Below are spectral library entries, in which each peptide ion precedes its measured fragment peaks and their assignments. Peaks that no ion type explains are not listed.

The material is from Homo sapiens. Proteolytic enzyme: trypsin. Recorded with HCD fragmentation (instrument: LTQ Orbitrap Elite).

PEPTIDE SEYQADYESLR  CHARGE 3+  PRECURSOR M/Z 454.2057
136.075 100 Y immonium
159.076 5 AD-CO internal
173.129 4 SL-CO internal
175.119 19 y1
187.071 6 AD internal
189.086 14 a2
201.123 4 SL internal
217.082 17 b2
288.202 6 y2
292.129 17 YQ internal
315.130 4 QAD internal
375.235 45 y3
380.145 9 b3
478.190 7 YQAD internal
486.269 14 y4-H2O
504.276 35 y4
579.244 3 b5
667.341 23 y5
782.368 8 y6
853.400 4 y7
Probability: 0.99

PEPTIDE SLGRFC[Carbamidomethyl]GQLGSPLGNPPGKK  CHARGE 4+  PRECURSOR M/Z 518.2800
120.081 16 F immonium
129.102 23 y1-H2O
130.086 7 y1-NH3
147.113 12 y1
171.113 6 LG internal
173.128 100 a2
183.149 24 PL-CO internal
201.124 18 b2
211.144 8 PL internal
263.671 12 y5++
268.165 7 PLG internal
380.232 13 PPGK internal
382.208 10 PLGN internal
429.283 21 y4
454.273 44 y9++
497.784 7 y10++
526.336 69 y5
538.769 7 b10++
640.375 10 y6
680.374 12 y7-NH3
697.401 47 y7
721.350 6 b6
778.369 12 b7
810.490 18 y8
906.426 30 b8
1051.591 6 y11
Probability: 0.99